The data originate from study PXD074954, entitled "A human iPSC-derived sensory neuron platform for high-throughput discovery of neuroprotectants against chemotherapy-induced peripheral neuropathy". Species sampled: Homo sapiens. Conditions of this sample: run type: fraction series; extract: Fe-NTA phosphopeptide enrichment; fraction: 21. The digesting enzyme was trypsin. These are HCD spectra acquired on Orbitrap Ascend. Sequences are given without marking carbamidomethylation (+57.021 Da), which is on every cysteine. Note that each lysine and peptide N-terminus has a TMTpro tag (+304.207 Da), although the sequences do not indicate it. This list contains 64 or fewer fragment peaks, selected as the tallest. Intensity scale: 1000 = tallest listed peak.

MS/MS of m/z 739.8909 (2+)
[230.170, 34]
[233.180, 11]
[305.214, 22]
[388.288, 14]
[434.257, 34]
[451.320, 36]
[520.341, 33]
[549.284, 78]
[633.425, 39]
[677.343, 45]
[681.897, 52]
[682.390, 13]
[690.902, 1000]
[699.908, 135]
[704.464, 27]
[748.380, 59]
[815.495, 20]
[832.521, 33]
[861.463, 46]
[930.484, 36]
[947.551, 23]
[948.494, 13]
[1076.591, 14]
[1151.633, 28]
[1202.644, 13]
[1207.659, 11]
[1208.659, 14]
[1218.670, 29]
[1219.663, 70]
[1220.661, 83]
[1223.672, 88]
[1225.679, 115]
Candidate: EDQALS[Phospho]K
Probability: 99%
Species: Homo sapiens | Observed mass: 1477.767 Da
Ions assigned: intact tag 305.214, b1 434.257, y1 451.320, y2-H3PO4 520.341, b2 549.284, y3-H3PO4 633.425, b3 677.343, p-H3PO4^2 690.902, y4-H3PO4 704.464, b4 748.380, y5-H3PO4 832.521, b5 861.463, y6-H3PO4 947.551